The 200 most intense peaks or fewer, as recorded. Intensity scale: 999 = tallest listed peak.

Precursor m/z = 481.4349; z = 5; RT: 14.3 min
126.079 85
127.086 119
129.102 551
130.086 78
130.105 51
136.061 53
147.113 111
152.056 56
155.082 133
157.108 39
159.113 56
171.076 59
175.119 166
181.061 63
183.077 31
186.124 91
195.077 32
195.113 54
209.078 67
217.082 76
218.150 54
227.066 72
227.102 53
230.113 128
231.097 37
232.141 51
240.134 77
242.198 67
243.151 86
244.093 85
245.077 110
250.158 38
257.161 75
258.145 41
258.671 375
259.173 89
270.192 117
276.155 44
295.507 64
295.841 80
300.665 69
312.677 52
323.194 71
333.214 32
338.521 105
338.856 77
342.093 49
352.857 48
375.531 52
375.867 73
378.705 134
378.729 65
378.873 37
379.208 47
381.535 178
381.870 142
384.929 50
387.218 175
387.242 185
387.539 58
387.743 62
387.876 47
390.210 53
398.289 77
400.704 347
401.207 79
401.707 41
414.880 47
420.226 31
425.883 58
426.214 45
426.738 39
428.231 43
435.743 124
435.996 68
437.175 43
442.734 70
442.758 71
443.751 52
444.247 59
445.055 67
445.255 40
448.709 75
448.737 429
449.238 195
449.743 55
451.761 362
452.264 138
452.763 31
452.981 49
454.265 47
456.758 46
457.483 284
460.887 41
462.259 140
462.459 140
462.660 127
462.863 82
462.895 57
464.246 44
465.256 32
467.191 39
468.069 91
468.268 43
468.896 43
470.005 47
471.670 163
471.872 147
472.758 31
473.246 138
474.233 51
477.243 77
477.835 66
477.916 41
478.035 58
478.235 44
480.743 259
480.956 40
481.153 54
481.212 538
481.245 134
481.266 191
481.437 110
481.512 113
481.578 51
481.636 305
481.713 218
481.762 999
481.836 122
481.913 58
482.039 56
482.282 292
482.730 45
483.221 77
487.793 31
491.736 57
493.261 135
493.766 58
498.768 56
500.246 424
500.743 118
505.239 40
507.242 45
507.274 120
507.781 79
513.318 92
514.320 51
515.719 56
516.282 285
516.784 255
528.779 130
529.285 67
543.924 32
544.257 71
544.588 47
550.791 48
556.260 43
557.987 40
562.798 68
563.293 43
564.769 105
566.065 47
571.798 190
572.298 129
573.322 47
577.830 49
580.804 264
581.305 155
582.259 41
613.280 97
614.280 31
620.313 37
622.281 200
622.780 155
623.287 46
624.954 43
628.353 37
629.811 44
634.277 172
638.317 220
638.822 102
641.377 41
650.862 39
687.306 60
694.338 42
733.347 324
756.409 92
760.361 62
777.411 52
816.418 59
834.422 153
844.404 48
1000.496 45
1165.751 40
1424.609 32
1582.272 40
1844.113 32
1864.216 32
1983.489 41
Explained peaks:
127.086 b2-NH3++
130.086 y3+++
157.108 y1-H2O+
175.119 y1+
232.141 y2+
242.198 a2+
250.158 y4-NH3++
257.161 b4++
258.671 y4++
259.173 y4++ iso1
270.192 b2+
312.677 b5-NH3++
323.194 y5++
378.705 b6++
378.729 y6-NH3++
379.208 b6++ iso1
387.242 y6++
387.539 y9+++
387.743 y6++ iso1
387.876 y9+++ iso1
398.289 b3+
425.883 y10+++
426.214 y10+++ iso1
442.734 b7++
442.758 y7-H2O++
451.761 y7++
452.264 y7++ iso1
452.763 y7++ iso2
468.896 y11+++
477.835 p-H2O^5
478.035 p-NH3^5
478.235 p-NH3^5 iso1
481.437 p^5
481.636 p^5 iso1
481.836 p^5 iso2
482.039 p^5 iso3
491.736 b8-NH3++
500.246 b8++
500.743 b8++ iso1
507.242 y12+++
507.274 y8-H2O++
507.781 y8-H2O++ iso1
513.318 b4+
514.320 b4+ iso1
516.282 y8++
516.784 y8++ iso1
556.260 b9-NH3++
564.769 b9++
571.798 y9-H2O++
572.298 y9-H2O++ iso1
580.804 y9++
581.305 y9++ iso1
613.280 b10-H2O++
622.281 b10++
622.780 b10++ iso1
623.287 b10++ iso2
628.353 y5-NH3+
629.811 y10-NH3++
638.317 y10++
638.822 y10++ iso1
641.377 b5+
694.338 y11-NH3++
756.409 b6+
760.361 y12++
ID: RLKDQDQDEDEEEKEKRGR
Match confidence: near certain
Mods: none
Chemical formula: C95H159N33O40
Calculated mass: 2402.1422 Da
Mass error: -1.7 ppm
Protein: General transcription factor IIF subunit 1 (GTF2F1, P35269)
Protein positions: 181-199
Taxon: Homo sapiens
Neutral mass: 2402.138 Da
Order not fixed by the main ion series: R1-L2

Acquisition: Biological source: Homo sapiens. Experimental condition: clinical group: histologically normal; time: fetal; material: gut; extract: basic reversed-phase peptide fractionation; method: basic reversed-phase fractionation, LTQ Orbitrap Elite; fraction: 01. The proteins were cleaved with trypsin. Fragmentation method: HCD.